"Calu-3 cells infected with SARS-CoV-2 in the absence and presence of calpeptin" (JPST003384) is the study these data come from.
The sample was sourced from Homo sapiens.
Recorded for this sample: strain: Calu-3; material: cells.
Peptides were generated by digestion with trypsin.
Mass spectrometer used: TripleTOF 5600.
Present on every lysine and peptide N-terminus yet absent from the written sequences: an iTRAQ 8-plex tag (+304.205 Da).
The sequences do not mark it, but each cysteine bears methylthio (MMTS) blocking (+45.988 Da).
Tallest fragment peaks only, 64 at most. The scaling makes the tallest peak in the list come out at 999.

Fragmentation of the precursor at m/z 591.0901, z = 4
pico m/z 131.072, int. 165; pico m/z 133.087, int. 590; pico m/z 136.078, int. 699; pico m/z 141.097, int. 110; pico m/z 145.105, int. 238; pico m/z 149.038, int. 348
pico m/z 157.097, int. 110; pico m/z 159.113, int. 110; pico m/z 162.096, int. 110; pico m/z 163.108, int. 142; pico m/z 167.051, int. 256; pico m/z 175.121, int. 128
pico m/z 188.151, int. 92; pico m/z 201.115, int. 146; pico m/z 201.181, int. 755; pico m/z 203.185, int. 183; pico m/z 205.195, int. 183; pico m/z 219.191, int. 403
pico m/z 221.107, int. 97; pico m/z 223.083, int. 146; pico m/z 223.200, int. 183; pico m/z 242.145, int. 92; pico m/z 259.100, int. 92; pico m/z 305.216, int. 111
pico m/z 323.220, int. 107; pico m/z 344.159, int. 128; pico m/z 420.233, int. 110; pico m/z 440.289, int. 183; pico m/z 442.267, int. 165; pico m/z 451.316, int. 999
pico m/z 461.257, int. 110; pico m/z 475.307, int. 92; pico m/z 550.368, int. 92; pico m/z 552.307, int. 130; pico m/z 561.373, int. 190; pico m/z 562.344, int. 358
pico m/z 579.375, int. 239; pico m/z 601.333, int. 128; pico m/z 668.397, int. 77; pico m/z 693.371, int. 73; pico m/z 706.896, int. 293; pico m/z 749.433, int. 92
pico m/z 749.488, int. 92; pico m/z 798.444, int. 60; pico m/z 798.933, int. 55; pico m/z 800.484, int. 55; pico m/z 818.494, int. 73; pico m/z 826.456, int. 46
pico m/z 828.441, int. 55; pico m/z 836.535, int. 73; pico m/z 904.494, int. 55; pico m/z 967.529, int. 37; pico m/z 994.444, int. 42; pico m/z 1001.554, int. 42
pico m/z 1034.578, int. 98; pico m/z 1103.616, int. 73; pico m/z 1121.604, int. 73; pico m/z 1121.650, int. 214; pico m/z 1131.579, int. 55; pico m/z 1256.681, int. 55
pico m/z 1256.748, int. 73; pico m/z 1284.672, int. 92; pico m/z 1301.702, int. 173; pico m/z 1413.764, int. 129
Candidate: MRLESLSYQLSGLQK (99%)
Molecular formula: C90[13C]14H177N27[15N]2O30S | Monoisotopic mass: 2360.3347 Da | Explained intensity: 31% | Bond coverage: 8 of 14 | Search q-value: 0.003 | Taxon: Homo sapiens | Observed mass: 2360.331 Da
Peaks accounted for:
y1 451.316
y2 579.375
y4 749.488
y6++ 475.307
b5++ 461.257
b6 1034.578
b7 1121.650
b8 1284.672
y2-NH3 562.344
y5-H2O 818.494
b5-NH3 904.494
b7-H2O 1103.616
b7-H2O++ 552.307
b12-H2O++ 826.456
imm(Y) 136.078